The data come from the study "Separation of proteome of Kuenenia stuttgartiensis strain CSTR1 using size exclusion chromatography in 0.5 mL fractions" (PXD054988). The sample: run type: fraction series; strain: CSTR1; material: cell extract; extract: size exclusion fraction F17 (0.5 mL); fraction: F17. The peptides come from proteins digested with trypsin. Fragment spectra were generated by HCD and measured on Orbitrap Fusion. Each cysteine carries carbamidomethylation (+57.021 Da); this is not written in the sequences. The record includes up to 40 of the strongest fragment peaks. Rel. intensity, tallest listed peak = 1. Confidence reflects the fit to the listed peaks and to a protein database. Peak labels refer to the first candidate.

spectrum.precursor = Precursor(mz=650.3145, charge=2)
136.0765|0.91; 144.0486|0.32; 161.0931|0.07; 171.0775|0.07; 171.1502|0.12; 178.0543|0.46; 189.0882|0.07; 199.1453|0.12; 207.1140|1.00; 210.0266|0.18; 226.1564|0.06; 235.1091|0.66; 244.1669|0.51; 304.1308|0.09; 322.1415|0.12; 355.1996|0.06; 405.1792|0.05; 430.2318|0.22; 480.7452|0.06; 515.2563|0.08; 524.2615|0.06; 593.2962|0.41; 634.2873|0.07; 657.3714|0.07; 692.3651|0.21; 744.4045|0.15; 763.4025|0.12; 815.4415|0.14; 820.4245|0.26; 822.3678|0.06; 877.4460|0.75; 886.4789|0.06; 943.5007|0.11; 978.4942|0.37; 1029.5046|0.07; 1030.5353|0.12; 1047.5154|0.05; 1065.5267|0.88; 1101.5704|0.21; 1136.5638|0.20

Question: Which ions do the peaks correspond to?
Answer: 136.0765 is immonium Y; 161.0931 is internal ST-CO; 171.0775 is internal ST-H2O; 189.0882 is internal ST; 207.1140 is a2; 226.1564 is y2-H2O; 235.1091 is b2; 244.1669 is y2; 304.1308 is b3-H2O; 322.1415 is b3; 355.1996 is y3-H2O; 405.1792 is b4-H2O; 430.2318 is y4; 480.7452 is y10-H2O(2+); 524.2615 is y11-H2O(2+); 593.2962 is y5; 692.3651 is y6; 763.4025 is y7; 820.4245 is y8; 877.4460 is y9; 978.4942 is y10; 1047.5154 is y11-H2O; 1065.5267 is y11; 1136.5638 is y12

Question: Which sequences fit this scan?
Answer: YASTGGAVYGEPK, 99%

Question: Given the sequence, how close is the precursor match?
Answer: The mass error is +0.1 ppm, as the calculated m/z is 650.3144.